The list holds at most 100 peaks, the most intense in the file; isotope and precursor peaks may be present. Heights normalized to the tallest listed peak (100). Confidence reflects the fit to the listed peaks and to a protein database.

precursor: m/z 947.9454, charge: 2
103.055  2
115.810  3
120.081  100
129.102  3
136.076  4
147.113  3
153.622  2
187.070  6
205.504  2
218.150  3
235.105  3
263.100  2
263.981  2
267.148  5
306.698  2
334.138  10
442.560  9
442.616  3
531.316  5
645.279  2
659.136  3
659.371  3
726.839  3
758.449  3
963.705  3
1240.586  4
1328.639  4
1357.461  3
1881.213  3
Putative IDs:
1. ADFFSSGYDFVQAELAK (confidence 90%)
Chemical formula: C88H123N19O28 | Calculated mass: 1893.8785 Da | Bonds covered: 7 of 16 | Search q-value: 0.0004 | Source protein: Glycosyl hydrolase family 13 catalytic domain-containing protein (HMPREF9195_02376, A0AA87NNQ5) | Precursor neutral mass: 1893.876 Da | Order not fixed by the main ion series: A1-D2, F4-F10, A13-L15
Fragment annotation: y1 147.11; y2 218.15; y5 531.32; y6 659.37; y7 758.45; b2 187.07; b3 334.14; y1-H2O 129.10; F immonium 120.08; Y immonium 136.08

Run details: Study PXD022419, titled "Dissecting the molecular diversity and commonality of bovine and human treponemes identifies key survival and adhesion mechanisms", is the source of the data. The protein sample was treated with trypsin for digestion. Spectra were acquired on Q Exactive.